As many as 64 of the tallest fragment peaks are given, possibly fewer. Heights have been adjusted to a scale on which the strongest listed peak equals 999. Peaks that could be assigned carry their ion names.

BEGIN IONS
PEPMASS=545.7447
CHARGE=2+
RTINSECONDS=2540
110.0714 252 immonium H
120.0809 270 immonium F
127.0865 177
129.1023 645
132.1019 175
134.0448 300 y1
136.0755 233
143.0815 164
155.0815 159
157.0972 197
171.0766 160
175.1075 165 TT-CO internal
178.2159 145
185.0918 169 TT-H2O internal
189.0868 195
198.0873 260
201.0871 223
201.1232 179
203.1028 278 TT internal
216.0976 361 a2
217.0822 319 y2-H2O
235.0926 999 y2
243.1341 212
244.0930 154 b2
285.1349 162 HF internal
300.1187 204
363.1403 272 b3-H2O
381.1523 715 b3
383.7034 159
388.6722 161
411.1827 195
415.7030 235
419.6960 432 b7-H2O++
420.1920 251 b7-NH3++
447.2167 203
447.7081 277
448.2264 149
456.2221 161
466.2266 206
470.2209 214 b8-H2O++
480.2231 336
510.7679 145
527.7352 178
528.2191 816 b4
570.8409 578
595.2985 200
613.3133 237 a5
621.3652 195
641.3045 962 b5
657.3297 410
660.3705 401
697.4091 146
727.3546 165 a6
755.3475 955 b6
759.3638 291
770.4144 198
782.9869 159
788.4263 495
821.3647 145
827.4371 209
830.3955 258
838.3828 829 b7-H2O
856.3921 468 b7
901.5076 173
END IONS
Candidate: NEHFLNTTD
Certainty: 0.99
Modified residues: none; Chemical formula: C46H67N13O18; Calculated mass: 1089.4727 Da; Error: +2.0 ppm; Bonds covered: 7 of 8; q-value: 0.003; Species: Homo sapiens; Measured neutral mass: 1089.475 Da

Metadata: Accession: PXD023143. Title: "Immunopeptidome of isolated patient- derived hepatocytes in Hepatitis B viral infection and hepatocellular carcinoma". Sample: Homo sapiens. Experimental condition: extract: HLA-I bound peptides (immunoprecipitation). These peptides were analyzed without prior protease digestion. MS/MS on Orbitrap Fusion Lumos, fragmentation by HCD.